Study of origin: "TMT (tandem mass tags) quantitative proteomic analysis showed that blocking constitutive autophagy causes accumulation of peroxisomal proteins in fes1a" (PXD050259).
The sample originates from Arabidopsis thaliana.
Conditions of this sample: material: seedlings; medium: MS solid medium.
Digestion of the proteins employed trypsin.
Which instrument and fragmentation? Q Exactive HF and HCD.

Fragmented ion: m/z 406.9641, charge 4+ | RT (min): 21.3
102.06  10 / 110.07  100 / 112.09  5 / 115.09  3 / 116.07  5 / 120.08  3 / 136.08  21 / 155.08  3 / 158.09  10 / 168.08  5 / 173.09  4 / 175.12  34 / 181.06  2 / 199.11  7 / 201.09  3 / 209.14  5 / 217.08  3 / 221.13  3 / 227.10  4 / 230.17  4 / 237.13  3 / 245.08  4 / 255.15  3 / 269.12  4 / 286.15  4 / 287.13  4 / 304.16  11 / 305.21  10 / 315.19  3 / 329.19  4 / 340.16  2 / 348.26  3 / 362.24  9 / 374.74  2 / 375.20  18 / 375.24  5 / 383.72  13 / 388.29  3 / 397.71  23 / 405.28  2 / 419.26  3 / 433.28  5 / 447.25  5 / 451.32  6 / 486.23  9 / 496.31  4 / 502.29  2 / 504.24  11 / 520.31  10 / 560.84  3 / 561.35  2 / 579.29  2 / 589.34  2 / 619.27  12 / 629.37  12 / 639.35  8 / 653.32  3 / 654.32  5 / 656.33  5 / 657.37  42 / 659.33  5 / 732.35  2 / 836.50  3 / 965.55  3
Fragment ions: immonium H at 110.07; b4 at 657.37; y1 at 175.12; b5²⁺ at 397.71; y3 at 375.20; a4 at 629.37; y5 at 619.27; y2 at 304.16; y4 at 504.24; b3 at 520.31; intact tag at 305.21; immonium E at 102.06; y1-NH3 at 158.09; b1 at 362.24; y4-H2O at 486.23; b4-H2O at 639.35; b2 at 433.28; immonium R-NH3 at 112.09; internal HV-CO at 209.14; b6²⁺ at 447.25; y2-H2O at 286.15; b4²⁺ at 329.19; internal EA-CO at 173.09; internal DE at 245.08; y2-NH3 at 287.13; internal EA at 201.09; internal HV at 237.13; internal DE-CO at 217.08; y6 at 732.35; a2 at 405.28; b3-H2O at 502.29
Interpretation: (+304.21)-GASHHVLDEAER (99%)
Modifications: a TMTpro tag on the N-terminus
Chemical formula: C62[13C]7H110N20[15N]2O23
Theoretical neutral mass: 1623.8290 Da
Intensity explained: 73%
Bonds covered: 11 of 11
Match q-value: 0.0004
Protein match: T-complex protein 1 subunit beta (CCT2, Q940P8)
Position in protein: 372-383
Stretches of unproven order: none